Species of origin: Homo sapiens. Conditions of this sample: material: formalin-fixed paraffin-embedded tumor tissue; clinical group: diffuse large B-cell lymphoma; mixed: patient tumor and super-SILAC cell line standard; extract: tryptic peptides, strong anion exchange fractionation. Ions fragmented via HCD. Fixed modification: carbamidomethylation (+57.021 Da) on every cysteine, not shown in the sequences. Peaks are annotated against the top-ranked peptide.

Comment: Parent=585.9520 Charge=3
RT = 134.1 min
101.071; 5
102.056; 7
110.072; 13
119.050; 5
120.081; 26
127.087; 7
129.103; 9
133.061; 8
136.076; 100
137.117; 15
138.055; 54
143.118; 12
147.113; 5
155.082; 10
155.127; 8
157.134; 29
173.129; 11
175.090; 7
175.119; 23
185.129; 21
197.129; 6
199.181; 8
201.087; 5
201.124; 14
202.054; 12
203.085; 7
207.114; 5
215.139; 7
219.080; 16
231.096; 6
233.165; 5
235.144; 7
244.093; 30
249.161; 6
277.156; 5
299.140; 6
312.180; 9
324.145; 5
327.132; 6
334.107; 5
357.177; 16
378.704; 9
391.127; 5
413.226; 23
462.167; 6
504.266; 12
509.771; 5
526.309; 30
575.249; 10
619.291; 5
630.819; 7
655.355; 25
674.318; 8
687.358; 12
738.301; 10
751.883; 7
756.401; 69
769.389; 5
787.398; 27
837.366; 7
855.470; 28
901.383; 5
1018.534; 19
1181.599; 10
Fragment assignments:
Q immonium: 101.071
E immonium: 102.056
H immonium: 110.072
Y immonium: 136.076
b2-CH4SO: 155.082
int(VT-CO): 173.129
y1: 175.119
int(LT-H2O): 197.129
int(VT): 201.124
y3^2: 207.114
int(LT): 215.139
b2: 219.080
int(TE): 231.096
int(DQ): 244.093
int(LY-CO): 249.161
int(LY): 277.156
int(YY-CO): 299.140
y2: 312.180
int(YY): 327.132
b3: 334.107
int(DQL): 357.177
y6^2: 378.704
int(M(+15.99)DQ): 391.127
y3: 413.226
b4: 462.167
y8^2: 509.771
y4: 526.309
b5: 575.249
y5: 655.355
b6-CH4SO: 674.318
y6: 756.401
y12^2: 769.389
y7: 855.470
b7: 901.383
y8: 1018.534
y9: 1181.599
First choice: AM(+15.99)DQLYYVTELTHR - 0.99
Mods: oxidation on M2; Monoisotopic mass: 1754.8298 Da; Share of listed intensity explained: 62%